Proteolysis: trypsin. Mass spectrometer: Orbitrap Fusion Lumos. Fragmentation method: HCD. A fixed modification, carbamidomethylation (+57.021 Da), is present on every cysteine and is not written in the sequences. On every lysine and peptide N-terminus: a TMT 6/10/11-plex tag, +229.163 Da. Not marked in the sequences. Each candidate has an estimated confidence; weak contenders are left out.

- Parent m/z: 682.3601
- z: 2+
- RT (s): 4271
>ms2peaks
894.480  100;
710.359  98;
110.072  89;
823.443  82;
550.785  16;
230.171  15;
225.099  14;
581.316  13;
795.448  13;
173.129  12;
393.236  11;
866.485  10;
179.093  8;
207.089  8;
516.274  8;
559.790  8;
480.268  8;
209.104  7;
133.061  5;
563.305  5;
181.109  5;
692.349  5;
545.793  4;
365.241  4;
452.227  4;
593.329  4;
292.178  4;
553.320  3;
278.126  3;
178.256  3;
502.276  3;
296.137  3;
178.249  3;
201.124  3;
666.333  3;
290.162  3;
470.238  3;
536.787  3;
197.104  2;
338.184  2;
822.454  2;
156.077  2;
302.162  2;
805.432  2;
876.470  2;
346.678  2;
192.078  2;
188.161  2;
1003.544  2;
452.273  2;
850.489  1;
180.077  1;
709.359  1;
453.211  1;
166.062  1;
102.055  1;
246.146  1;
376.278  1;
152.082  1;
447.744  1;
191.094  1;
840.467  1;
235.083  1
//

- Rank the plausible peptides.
  YSTELAHSIN 0.99

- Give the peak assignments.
  b6 = 894.480, b4 = 710.359, imm. H = 110.072, b5 = 823.443, b8-H2O++ = 550.785, tag ion = 230.171, HS internal = 225.099, b3 = 581.316, a5 = 795.448, SI-CO internal = 173.129, b1 = 393.236, a6 = 866.485, HS-H2O internal = 207.089, b7++ = 516.274, b8++ = 559.790, b2 = 480.268, AH internal = 209.104, y1 = 133.061, b3-H2O = 563.305, AH-CO internal = 181.109, b4-H2O = 692.349, a1 = 365.241, y4-H2O = 452.227, a3 = 553.320, AHS-H2O internal = 278.126, AHS internal = 296.137, SI internal = 201.124, y4 = 470.238, HS-CO internal = 197.104, HSI internal = 338.184, b5-H2O = 805.432, b6-H2O = 876.470, a2 = 452.273, y4-NH3 = 453.211, imm. E = 102.055, y2 = 246.146